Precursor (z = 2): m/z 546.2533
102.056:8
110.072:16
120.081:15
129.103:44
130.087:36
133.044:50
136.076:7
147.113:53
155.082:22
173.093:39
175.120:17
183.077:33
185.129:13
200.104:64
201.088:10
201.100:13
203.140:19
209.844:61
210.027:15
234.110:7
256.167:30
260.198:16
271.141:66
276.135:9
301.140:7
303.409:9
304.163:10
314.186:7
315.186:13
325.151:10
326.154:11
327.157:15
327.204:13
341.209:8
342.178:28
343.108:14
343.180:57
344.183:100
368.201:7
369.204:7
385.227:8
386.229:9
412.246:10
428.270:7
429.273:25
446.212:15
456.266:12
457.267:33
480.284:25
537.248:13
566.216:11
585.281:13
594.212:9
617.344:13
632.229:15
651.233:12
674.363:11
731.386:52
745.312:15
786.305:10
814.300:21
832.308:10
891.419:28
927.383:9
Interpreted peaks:
147.113  y1
260.198  y2
480.284  y4
617.344  y5
674.363  y6
731.386  y7
891.419  y8
446.212  y8^2
201.088  b2
832.308  b8
129.103  y1-H2O
130.087  y1-NH3
183.077  b2-H2O
343.108  b3-H2O
594.212  b6-H2O
651.233  b7-H2O
814.300  b8-H2O
927.383  b9-H2O
102.056  a1
173.093  a2
537.248  precursor-H2O^2
110.072  H immonium
133.044  C(cam) immonium
136.076  Y immonium
Ranked matches:
  EAC(cam)GGHGYLK (confidence 99%)
Theoretical neutral mass: 1090.4866 Da
Precursor error: +5.0 ppm
Matched intensity: 40%
Bonds covered: 7 of 9
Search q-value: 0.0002
Source protein: Acyl-coenzyme A oxidase (Acox3, B7Z028)
Position in protein: 453-462
Species: Drosophila melanogaster

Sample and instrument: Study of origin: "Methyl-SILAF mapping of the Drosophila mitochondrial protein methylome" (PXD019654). In terms of species, the sample is from Drosophila melanogaster. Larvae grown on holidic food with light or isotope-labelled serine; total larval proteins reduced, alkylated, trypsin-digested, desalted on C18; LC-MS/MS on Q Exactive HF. The digesting enzyme was trypsin. Fragmentation | HCD.